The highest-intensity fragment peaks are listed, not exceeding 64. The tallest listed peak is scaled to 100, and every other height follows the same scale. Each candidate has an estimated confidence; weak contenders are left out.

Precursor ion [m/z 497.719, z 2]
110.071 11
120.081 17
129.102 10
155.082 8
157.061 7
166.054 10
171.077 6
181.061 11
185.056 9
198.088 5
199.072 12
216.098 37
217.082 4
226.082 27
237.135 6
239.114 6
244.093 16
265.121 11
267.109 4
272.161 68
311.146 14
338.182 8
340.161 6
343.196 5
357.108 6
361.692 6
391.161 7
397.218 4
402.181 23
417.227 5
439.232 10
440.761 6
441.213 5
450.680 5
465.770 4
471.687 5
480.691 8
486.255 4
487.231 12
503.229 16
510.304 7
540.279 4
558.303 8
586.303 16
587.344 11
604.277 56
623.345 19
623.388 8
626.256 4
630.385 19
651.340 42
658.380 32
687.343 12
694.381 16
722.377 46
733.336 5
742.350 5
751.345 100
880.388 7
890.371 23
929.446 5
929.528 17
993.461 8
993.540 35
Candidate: NEFTTHVM[Oxidation]
Confidence: 99%
Modifications: oxidation on M8
Formula: C42H63N11O15S
Cleavages seen: 7 of 7
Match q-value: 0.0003
Matched peaks: y1 at 166.05, y2 at 265.12, y3 at 402.18, y4 at 503.23, y5 at 604.28, y6 at 751.35, y7 at 880.39, b2 at 244.09, b3 at 391.16, y3-CH4SO at 338.18, y4-CH4SO at 439.23, y5-CH4SO at 540.28, y6-CH4SO at 687.34, y6-H2O at 733.34, b2-H2O at 226.08, a2 at 216.10, int(TTH) at 340.16, int(FTTH) at 487.23, imm. H at 110.07, imm. F at 120.08
Likely co-fragmented peptide: RM[Oxidation]LPHAPGV [z=2] - y3 at 272.16, y4 at 343.20, b3 at 417.23, b5 at 651.34, b6 at 722.38

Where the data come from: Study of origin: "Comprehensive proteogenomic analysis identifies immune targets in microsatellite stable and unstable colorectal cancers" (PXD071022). The origin of the sample is Homo sapiens. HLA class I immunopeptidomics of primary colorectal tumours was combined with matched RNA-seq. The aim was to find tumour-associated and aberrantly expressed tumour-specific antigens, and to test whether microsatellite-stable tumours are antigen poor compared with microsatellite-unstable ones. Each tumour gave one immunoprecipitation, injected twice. Conditions of this sample: material: primary tumor tissue (rectum); clinical group: rectum adenocarcinoma; extract: HLA class I peptides (W6/32 immunoprecipitation). Take into account that no protease digestion was applied to these peptides. For these measurements the instrument was Orbitrap Ascend.